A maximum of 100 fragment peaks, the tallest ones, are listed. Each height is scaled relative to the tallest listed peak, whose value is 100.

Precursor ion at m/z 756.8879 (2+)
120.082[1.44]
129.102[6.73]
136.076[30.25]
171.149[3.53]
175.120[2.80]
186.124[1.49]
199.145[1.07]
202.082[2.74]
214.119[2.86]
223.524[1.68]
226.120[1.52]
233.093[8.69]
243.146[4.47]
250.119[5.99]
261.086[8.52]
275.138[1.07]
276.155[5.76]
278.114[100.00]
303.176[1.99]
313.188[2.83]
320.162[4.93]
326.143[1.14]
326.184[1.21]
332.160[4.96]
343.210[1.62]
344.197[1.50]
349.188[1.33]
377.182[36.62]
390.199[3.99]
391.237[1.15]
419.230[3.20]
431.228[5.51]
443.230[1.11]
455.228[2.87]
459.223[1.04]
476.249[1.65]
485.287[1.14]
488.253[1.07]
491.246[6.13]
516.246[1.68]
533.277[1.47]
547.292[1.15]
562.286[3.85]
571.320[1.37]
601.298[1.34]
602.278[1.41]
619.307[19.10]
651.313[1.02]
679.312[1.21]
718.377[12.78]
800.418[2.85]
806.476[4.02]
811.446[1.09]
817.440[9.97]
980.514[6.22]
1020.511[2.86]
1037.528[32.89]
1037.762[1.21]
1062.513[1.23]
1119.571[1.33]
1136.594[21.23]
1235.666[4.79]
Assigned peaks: 136.076 -> imm. Y, 171.149 -> int. VV-CO, 186.124 -> int. NV-CO, 199.145 -> int. VV, 214.119 -> int. NV, 243.146 -> int. NK, 250.119 -> a2, 261.086 -> b2-NH3, 276.155 -> y2, 278.114 -> b2, 313.188 -> int. NVV, 320.162 -> int. VGY, 349.188 -> a3, 377.182 -> b3, 390.199 -> y3, 419.230 -> int. VVGY, 459.223 -> b4-NH3, 476.249 -> b4, 491.246 -> y4, 516.246 -> b5-NH3, 533.277 -> b5, 562.286 -> y5, 601.298 -> y6-H2O, 602.278 -> y6-NH3, 619.307 -> y6, 679.312 -> b6-NH3, 718.377 -> y7, 800.418 -> y8-NH3, 817.440 -> y8, 980.514 -> y9, 1020.511 -> y10-NH3, 1037.528 -> y10, 1119.571 -> y11-NH3, 1136.594 -> y11, 1235.666 -> y12
Leading candidate: YNVVGYVVGATNKE [near certain]
Mods: none
Formula: C68H105N17O22
Explained intensity: 85%
Bonds covered: 11 of 13
Protein: Cytochrome b5 heme-binding domain-containing protein (BJF96_g7278, A0A2J8CLS5)
Protein positions: 108-121
Species: Verticillium dahliae
Observed mass: 1511.761 Da

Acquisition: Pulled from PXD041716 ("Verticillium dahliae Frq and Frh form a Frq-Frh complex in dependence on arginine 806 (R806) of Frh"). The origin of the sample is Verticillium dahliae JR2. The sample: strain: JR2; material: mycelium; medium: simulated xylem medium; time: 2 days; extract: GFP pull-down eluate. Protein digestion was performed with trypsin. Acquisition was done on Q Exactive HF. Processing: isotope clusters collapsed and converted to charge 1; other peaks left as measured.